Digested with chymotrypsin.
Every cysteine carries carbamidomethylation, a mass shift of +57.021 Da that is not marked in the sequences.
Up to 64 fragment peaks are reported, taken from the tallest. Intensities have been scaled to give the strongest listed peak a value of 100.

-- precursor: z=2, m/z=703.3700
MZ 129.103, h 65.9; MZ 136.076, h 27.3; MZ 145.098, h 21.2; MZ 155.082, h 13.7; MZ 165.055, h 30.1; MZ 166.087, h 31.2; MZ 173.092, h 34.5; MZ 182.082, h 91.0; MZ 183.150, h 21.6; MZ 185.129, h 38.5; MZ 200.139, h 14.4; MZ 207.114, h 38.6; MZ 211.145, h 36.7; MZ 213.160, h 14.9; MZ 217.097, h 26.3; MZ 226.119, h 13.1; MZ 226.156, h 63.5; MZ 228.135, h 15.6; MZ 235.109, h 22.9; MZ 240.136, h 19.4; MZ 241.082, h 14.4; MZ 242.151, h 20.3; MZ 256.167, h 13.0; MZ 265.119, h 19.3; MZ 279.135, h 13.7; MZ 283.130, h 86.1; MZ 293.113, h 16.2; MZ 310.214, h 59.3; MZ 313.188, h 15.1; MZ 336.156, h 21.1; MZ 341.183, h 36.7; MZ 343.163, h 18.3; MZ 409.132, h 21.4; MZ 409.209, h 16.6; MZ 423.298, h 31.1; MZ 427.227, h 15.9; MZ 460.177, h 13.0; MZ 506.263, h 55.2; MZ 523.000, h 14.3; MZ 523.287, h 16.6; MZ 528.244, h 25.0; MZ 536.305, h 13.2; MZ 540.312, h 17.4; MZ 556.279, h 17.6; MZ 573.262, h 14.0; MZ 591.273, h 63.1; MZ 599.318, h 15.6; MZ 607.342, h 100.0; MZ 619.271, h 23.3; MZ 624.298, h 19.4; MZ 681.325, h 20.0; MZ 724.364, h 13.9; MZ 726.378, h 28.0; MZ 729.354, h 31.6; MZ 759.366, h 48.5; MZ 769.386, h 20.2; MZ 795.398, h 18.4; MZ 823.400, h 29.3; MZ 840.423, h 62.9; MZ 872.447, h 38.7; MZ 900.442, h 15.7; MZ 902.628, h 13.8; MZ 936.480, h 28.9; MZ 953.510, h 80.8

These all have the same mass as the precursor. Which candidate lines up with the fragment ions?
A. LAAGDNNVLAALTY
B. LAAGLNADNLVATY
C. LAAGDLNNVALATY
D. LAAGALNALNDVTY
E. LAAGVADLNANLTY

B = LAAGLNADNLVATY.

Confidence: 99%
Ion assignments: 136.076: immonium Y, 182.082: y1, 185.129: b2, 242.151: int. AGL, 256.167: b3, 265.119: y2-H2O, 283.130: y2, 313.188: b4, 336.156: y3-H2O, 343.163: int. DNL, 523.287: b6-NH3, 540.312: b6, 726.378: b8, 795.398: y7, 823.400: b9-NH3, 840.423: b9, 936.480: b10-NH3, 953.510: b10